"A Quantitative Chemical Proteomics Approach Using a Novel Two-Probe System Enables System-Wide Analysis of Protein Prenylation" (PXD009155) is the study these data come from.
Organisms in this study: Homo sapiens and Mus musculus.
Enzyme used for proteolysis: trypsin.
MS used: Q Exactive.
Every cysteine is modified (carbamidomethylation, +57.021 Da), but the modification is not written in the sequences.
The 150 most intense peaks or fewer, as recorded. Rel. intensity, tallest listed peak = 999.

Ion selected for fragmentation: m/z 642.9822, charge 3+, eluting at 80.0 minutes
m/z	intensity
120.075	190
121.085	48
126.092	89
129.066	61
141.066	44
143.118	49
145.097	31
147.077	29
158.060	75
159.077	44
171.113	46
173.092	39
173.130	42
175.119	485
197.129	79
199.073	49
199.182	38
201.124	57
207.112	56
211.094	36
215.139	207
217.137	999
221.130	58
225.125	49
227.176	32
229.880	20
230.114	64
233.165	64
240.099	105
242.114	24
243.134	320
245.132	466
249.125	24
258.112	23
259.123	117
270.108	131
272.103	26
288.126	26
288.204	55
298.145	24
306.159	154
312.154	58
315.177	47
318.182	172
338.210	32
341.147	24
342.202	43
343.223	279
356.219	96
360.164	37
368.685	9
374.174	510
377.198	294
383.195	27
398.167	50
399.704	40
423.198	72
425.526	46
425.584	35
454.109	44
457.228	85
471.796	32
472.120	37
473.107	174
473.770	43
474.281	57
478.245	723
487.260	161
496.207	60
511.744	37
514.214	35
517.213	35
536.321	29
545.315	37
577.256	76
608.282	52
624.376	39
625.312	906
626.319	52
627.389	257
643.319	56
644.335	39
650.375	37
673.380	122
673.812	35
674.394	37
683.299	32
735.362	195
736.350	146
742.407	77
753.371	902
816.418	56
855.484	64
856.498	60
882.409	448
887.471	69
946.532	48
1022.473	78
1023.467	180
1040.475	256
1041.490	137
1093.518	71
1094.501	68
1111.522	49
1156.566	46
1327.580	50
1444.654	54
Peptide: MLEILDTAGTEQFTAMR
Estimated confidence: 99%
Mods: none; Elemental formula: C82H135N21O28S2; Monoisotopic mass: 1925.9227 Da; Precursor error: +1.1 ppm; Share of listed intensity explained: 67%; Backbone bonds with an ion: 13 of 16; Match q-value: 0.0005; Precursor neutral mass: 1925.925 Da; Cleavage: one end was not made by the enzyme
Fragment annotation:
175.119	y1
306.159	y2
377.198	y3
478.245	y4
625.312	y5
753.371	y6
882.409	y7
1040.475	y9
1111.522	y10
1327.580	y12
245.132	b2
374.174	b3
487.260	b4
816.418	b7
608.282	y5-NH3
735.362	y6-H2O
736.350	y6-NH3
1022.473	y9-H2O
1023.467	y9-NH3
511.744	y9-H2O^2+
1093.518	y10-H2O
1094.501	y10-NH3
1156.566	b11-H2O
217.137	a2
129.066	internal AG
141.066	internal GT-H2O
145.097	internal TA-CO
159.077	internal GT
173.092	internal TA
199.182	internal IL-CO
215.139	internal LE-CO
221.130	internal FT-CO
225.125	internal LE-H2O
227.176	internal IL
230.114	internal TAG
243.134	internal LE
249.125	internal FT
338.210	internal LEI-H2O
342.202	internal ILD
356.219	internal LEI
626.319	y5 M+1